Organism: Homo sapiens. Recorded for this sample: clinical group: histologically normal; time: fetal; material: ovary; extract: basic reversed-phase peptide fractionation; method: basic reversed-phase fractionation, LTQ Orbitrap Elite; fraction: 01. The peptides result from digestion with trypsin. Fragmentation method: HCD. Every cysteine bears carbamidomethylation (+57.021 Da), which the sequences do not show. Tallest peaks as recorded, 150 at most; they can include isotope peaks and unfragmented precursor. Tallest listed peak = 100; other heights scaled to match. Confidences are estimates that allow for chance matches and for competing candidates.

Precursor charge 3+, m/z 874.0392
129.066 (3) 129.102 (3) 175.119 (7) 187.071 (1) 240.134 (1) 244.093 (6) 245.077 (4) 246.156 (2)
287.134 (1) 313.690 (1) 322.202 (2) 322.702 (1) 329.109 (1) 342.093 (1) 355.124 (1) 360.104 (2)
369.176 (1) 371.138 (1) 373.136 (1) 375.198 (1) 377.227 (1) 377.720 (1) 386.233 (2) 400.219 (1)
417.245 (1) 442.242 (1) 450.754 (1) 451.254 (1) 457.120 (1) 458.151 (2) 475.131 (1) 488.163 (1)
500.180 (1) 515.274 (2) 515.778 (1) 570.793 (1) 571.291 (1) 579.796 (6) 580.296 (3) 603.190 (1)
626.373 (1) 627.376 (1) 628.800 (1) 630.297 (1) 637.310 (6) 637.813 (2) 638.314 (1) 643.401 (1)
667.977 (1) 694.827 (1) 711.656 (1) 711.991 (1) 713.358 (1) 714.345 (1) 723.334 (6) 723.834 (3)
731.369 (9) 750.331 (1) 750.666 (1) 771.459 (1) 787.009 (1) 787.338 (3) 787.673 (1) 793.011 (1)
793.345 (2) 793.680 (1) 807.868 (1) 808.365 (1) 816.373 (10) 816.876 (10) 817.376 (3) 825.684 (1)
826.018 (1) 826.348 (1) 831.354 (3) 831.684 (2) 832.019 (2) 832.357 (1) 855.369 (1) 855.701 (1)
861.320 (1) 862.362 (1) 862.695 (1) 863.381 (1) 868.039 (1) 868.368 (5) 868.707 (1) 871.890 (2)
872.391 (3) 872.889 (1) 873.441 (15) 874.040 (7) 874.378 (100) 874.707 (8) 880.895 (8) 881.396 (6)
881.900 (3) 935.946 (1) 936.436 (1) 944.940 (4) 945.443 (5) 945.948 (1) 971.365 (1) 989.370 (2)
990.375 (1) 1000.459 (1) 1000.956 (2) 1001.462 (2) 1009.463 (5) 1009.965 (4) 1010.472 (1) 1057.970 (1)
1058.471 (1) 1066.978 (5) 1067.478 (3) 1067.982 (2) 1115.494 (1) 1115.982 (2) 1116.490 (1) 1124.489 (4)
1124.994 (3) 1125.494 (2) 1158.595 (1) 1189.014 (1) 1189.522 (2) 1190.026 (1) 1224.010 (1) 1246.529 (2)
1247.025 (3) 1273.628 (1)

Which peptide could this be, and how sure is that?
GADEDDEKEWGDDEEEQPSKRR [secure]

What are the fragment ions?
129.066 b2+, 175.119 y1+, 187.071 int AD, 244.093 b3+, 245.077 int DE, 313.690 y5-NH3++, 322.202 y5++, 322.702 y5++ M+1, 342.093 int DED-H2O, 355.124 b4-H2O+, 360.104 int DED, 373.136 b4+, 377.227 y6-H2O++, 377.720 y6-NH3++, 386.233 y6++, 442.242 y7-NH3++, 450.754 y7++, 451.254 y7++ M+1, 475.131 int DEDD, 488.163 b5+, 515.274 y8++, 515.778 y8++ M+1, 570.793 y9-H2O++, 571.291 y9-H2O++ M+1, 579.796 y9++, 580.296 y9++ M+1, 603.190 b6+, 626.373 y5-NH3+, 627.376 y5-NH3+ M+1, 628.800 y10-NH3++, 637.310 y10++, 637.813 y10++ M+1, 638.314 y10++ M+2, 643.401 y5+, 694.827 y11++, 723.334 y12++, 723.834 y12++ M+1, 771.459 y6+, 793.011 y19+++, 793.345 y19+++ M+1, 793.680 y19+++ M+2, 807.868 y13-NH3++, 808.365 y13-NH3++ M+1, 816.373 y13++, 816.876 y13++ M+1, 817.376 y13++ M+2, 831.354 y20+++, 831.684 y20+++ M+1, 832.019 y20+++ M+2, 832.357 y20+++ M+3, 868.039 prec-H2O+++, 868.368 prec-NH3+++, 868.707 prec-NH3+++ M+1, 871.890 y14-H2O++, 872.391 y14-H2O++ M+1, 872.889 y14-H2O++ M+2, 874.040 prec+++, 880.895 y14++, 881.396 y14++ M+1, 881.900 y14++ M+2, 935.946 y15-H2O++, 936.436 y15-NH3++, 944.940 y15++, 945.443 y15++ M+1, 945.948 y15++ M+2, 971.365 b9-H2O+, 989.370 b9+, 990.375 b9+ M+1, 1000.459 y16-H2O++, 1000.956 y16-NH3++, 1001.462 y16-NH3++ M+1, 1009.463 y16++, 1009.965 y16++ M+1, 1010.472 y16++ M+2, 1057.970 y17-H2O++, 1058.471 y17-H2O++ M+1, 1066.978 y17++, 1067.478 y17++ M+1, 1067.982 y17++ M+2, 1115.494 y18-H2O++, 1115.982 y18-NH3++, 1116.490 y18-NH3++ M+1, 1124.489 y18++, 1124.994 y18++ M+1, 1125.494 y18++ M+2, 1158.595 y9+, 1189.014 y19++, 1189.522 y19++ M+1, 1190.026 y19++ M+2, 1246.529 y20++, 1247.025 y20++ M+1